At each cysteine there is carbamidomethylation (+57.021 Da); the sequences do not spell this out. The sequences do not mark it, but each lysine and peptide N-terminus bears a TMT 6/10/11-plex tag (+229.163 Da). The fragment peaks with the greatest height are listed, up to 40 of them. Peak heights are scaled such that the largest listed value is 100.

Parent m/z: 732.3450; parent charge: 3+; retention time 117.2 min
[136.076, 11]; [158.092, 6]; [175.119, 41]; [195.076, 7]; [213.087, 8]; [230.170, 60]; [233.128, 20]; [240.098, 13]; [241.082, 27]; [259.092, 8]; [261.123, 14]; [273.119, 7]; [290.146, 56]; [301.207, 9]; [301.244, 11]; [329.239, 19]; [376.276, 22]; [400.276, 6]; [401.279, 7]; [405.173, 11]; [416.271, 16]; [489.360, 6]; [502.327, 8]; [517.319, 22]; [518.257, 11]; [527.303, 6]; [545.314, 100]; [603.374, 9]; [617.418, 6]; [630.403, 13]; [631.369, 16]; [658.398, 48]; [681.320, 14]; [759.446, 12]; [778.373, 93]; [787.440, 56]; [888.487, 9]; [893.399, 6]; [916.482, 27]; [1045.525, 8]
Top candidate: VSEIEEEQEDPYLN[Deamidated]DR (confidence 99%)
Modifications: deamidation on N14
Formula: C90[13C]4H144N21[15N]O38
Theoretical neutral mass: 2194.0116 Da
Precursor error: +0.7 ppm
Explained intensity: 87%
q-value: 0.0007
Measured neutral mass: 2194.013 Da
Fragment ions: imm(Y) at 136.076, y1-17 at 158.092, y1 at 175.119, int DP at 213.087, intact tag at 230.170, int PY-28 at 233.128, int EE-18 at 241.082, int EE at 259.092, int PY at 261.123, y2-17 at 273.119, y2 at 290.146, a1 at 301.244, b1 at 329.239, y3 at 405.173, b2 at 416.271, a3 at 517.319, y4 at 518.257, b3-18 at 527.303, b3 at 545.314, a4 at 630.403, b4 at 658.398, y5 at 681.320, a5 at 759.446, y6 at 778.373, b5 at 787.440, a6 at 888.487, y7 at 893.399, b6 at 916.482, b7 at 1045.525

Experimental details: Organism(s): Sus scrofa domesticus. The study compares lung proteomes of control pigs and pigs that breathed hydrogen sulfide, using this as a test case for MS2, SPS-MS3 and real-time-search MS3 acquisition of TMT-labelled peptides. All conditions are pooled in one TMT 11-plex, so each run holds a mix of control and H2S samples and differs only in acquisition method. The proteins underwent trypsin digestion. The peptide ions were fragmented by HCD; the mass spectrometer was Orbitrap Fusion Lumos.